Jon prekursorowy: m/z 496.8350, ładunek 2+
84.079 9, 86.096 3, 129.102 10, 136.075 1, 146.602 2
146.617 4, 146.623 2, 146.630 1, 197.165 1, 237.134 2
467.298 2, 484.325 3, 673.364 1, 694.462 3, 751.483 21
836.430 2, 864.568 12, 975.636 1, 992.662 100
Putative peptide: KLGPLPRVL
Estimated probability: 99%
Modified residues: none; Elemental formula: C47H85N13O10; Calculated mass: 991.6542 Da; Error: +1.2 ppm; Explained intensity: 81%; Bonds covered: 4 of 8; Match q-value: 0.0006; Taxon: Homo sapiens
Identified fragments: precursor 992.66 | y7 751.48 | y8 864.57 | y6 694.46 | imm L/I 86.10 | y4 484.33 | y4-NH3 467.30

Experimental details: Source species: Homo sapiens. These peptides were analyzed without prior protease digestion. The mass spectrometer used for acquisition was Orbitrap Fusion.